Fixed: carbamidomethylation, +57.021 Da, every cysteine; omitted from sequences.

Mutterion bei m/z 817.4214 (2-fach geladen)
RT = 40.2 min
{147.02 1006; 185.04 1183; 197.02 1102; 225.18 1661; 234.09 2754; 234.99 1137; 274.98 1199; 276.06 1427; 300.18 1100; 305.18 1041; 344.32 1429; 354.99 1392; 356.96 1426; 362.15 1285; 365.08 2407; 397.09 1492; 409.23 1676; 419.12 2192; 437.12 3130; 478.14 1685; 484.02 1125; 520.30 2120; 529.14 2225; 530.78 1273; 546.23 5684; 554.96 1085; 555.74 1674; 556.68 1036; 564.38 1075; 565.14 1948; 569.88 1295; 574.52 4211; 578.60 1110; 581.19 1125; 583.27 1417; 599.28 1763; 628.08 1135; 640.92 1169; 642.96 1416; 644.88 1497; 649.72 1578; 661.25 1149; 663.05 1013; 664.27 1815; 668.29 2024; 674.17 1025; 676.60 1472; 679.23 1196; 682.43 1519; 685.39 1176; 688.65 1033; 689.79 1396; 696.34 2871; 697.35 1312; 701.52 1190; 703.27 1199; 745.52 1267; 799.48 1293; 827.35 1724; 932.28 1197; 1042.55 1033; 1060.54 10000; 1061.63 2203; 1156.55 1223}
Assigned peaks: y1 (147.02), y2 (234.09), y3 (365.08), y4 (478.14), y6 (664.27), y10 (1060.54), y10^2 (530.78), y11^2 (599.28), b3 (300.18), b4 (437.12), b11 (1156.55), b4-18 (419.12), a2 (185.04), a4 (409.23), a5 (546.23), a8 (827.35), y10 isotope (1061.63)
Putative peptide: LVSHHPPSDSVLMSK (0.99)
Mods: none; Backbone bonds with an ion: 8 of 14; Measured neutral mass: 1632.828 Da; Cleavage: one end was not made by the enzyme

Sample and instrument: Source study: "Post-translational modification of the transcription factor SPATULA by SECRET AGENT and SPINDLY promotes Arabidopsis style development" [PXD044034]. Taxon: Arabidopsis thaliana. Sample conditions: material: inflorescence. The peptides result from digestion with trypsin. The instrument in this experiment was Orbitrap Fusion; ions were fragmented by HCD. Low-resolution MS/MS; allow 0.5 m/z on fragment masses.